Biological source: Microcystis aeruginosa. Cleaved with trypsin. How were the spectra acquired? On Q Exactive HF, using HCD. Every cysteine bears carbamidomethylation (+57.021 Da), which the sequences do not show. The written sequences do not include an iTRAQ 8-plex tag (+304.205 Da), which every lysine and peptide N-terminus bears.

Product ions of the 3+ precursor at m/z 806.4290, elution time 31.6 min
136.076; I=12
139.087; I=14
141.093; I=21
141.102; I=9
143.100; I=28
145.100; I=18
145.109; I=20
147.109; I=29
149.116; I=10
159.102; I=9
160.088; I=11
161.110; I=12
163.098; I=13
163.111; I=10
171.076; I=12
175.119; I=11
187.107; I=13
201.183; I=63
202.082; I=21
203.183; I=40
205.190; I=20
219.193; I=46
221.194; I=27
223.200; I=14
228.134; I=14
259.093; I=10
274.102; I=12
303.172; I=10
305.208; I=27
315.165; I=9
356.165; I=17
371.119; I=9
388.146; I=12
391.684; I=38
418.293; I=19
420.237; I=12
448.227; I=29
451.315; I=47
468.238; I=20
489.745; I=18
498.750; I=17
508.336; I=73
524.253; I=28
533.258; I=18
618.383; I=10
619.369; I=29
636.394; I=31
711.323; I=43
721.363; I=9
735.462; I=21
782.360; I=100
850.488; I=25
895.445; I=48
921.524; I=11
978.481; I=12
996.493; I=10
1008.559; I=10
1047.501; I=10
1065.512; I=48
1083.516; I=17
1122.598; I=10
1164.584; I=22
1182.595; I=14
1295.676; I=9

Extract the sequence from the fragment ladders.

Precursor m/z 806.4290, charge 3+, neutral mass 2416.265 Da.

In the y series, reading runs from the C-terminus and begins at water plus a proton (19.018):
y1 451.315: +432.297 = K(+304.21)
y2 508.336: +57.021 = G
y3 636.394: +128.058 = Q
y4 735.462: +99.068 = V
y5 850.488: +115.026 = D
y6 921.524: +71.036 = A
y7 1008.559: +87.035 = S
y8 1122.598: +114.039 = N
Gap from the last y ion to MH+: 1294.67 = a gap that this step does not resolve

b ions in order from the N-terminus, measured from a proton (1.007):
b1 468.238: +467.231 = M(+31.99) with the terminal +304.21
b3 711.323: +243.085 = possibly D + Q, or E + N, or G + W (order not shown)
b4 782.360: +71.037 = A
b5 895.445: +113.085 = L/I
b6 996.493: +101.048 = T
b7 1083.516: +87.023 = S
b8 1182.595: +99.079 = V
b9 1295.676: +113.081 = L/I

Reading, N- to C-terminus: M(+31.99)[243.085 Da]ALTSVLNSADVQGK (unresolved stretches are given as masses). L is written for L/I.

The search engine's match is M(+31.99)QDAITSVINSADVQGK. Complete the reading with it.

- QD: calculated 243.086, observed 243.085
The whole peptide comes to 2416.273 Da, against 2416.265 measured.

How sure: 90%
Fragment ions: int(SV) (187.11), int(NS) (202.08), int(IN) (228.13), int(SAD) (274.10), cleaved tag (305.21), int(INS) (315.17), int(NSAD) (388.15), y1 (451.32), b1 (468.24), y2 (508.34), y3-H2O (618.38), y3-NH3 (619.37), y3 (636.39), b3 (711.32), y4 (735.46), b4 (782.36), y5 (850.49), b5 (895.45), y6 (921.52), b6-H2O (978.48), b6 (996.49), y7 (1008.56), b7-H2O (1065.51), b7 (1083.52), y8 (1122.60), b8-H2O (1164.58), b8 (1182.60), b9 (1295.68)